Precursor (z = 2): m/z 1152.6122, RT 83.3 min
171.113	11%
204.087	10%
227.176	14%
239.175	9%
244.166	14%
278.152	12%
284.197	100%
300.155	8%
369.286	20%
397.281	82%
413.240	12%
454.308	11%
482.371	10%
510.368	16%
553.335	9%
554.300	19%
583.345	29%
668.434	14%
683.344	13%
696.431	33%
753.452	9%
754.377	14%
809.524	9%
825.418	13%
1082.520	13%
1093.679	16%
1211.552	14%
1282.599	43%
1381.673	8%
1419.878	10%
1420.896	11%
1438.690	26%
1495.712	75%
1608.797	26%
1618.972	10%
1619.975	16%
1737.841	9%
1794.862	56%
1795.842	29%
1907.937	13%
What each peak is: y2 (278.152), y4 (554.300), y5 (683.344), y6 (754.377), y7 (825.418), y9 (1082.520), y10 (1211.552), y11 (1282.599), y12 (1381.673), y13 (1438.690), y14 (1495.712), y15 (1608.797), y16 (1737.841), y17 (1794.862), y18 (1907.937), b2 (171.113), b3 (284.197), b4 (397.281), b5 (510.368), b7 (696.431), a4 (369.286), a5 (482.371), a7 (668.434), II internal (227.176), IGE internal (300.155), LIGE internal (413.240)
Suggested sequence: GIILIGEIGGVAEEQAAEYLMK
Estimated confidence: 99%
Competing matches: none found
Chemical formula: C103H170N24O33S
Calculated mass: 2303.2083 Da
Mass error: +0.7 ppm
Bonds covered: 17 of 21
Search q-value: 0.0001
From protein: Succinate--CoA ligase [ADP/GDP-forming] subunit alpha, mitochondrial (PSYICH_LOCUS4634, A0A9P0GB49)
Protein positions: 235-256
Protein's organism: Psylliodes chrysocephalus
Neutral mass: 2303.210 Da
Order taken from the database: G1-I2, E14-Q15, Y19-L20, M21-K22

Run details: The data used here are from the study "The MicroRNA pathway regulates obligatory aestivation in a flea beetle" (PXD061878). The sample was sourced from Psylliodes chrysocephalus. Conditions of this sample: material: whole body, adult females (pool of 4). The proteins had been digested by trypsin. The mass spectrometer used was Q Exactive, with HCD as the fragmentation method.